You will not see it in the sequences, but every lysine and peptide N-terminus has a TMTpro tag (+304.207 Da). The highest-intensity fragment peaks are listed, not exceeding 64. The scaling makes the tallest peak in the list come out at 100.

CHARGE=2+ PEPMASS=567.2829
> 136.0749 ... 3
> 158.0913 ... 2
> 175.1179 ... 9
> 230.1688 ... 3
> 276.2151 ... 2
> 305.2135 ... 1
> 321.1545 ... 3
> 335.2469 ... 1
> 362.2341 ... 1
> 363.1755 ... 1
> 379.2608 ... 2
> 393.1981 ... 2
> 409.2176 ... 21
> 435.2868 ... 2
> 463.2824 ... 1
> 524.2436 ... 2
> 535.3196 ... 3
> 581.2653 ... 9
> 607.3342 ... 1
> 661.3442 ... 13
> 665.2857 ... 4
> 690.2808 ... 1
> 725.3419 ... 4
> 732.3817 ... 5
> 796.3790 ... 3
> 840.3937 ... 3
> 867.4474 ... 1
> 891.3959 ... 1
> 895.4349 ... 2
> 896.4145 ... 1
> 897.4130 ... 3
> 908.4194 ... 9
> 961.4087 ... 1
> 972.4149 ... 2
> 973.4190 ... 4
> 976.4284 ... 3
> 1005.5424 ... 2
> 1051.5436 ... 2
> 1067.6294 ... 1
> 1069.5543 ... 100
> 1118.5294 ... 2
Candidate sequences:
* GTM(ox)DAYR, very high
Molecular formula: C41[13C]7H77N11[15N]2O16S
Mass error: +0.4 ppm
Matched intensity: 30%
Precursor neutral mass: 1132.551 Da
Peaks accounted for:
Imm-Y	136.0749
y1-NH3	158.0913
y1	175.1179
cleaved tag	305.2135
y2-NH3	321.1545
b1	362.2341
y3	409.2176
a2	435.2868
b2	463.2824
y4	524.2436
b4-CH4SO	661.3442
b4	725.3419
b5-CH4SO	732.3817
b5	796.3790

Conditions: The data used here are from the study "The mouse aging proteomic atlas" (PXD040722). Sample species: Mus musculus. Sample details: strain: C57BL/6J; genotype: wild type; mixed in run: ages 6, 15, 24 and 30 months. The peptides come from proteins digested with trypsin. These spectra were measured on Orbitrap Fusion Lumos.